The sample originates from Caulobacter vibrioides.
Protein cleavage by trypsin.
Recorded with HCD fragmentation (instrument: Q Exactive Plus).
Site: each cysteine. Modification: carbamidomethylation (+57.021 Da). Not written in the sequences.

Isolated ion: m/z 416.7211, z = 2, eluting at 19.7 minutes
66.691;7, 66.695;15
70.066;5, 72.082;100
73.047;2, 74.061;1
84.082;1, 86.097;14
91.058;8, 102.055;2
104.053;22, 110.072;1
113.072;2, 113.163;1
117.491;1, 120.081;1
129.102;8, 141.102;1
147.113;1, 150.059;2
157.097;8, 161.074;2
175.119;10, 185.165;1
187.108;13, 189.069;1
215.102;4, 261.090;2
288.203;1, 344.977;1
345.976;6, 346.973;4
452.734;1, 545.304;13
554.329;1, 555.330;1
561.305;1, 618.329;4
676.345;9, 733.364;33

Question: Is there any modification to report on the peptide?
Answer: No reportable modification.

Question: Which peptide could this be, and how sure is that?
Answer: VGMEQLR
ID confidence: 0.99
Not ruled out: none

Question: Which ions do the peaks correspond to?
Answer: immonium V 72.08, immonium L/I 86.10, immonium E 102.06, immonium M 104.05, a2 129.10, b2 157.10, internal GM-CO 161.07, y1 175.12, internal GM 189.07, internal ME 261.09, y2 288.20, y4 545.30, y5 676.35, y6 733.36

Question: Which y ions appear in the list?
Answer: y1, y2, y4, y5 and y6.

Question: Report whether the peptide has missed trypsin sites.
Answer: Missed sites: 0.

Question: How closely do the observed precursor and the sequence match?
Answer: Expected m/z 416.7209; deviation +0.4 ppm.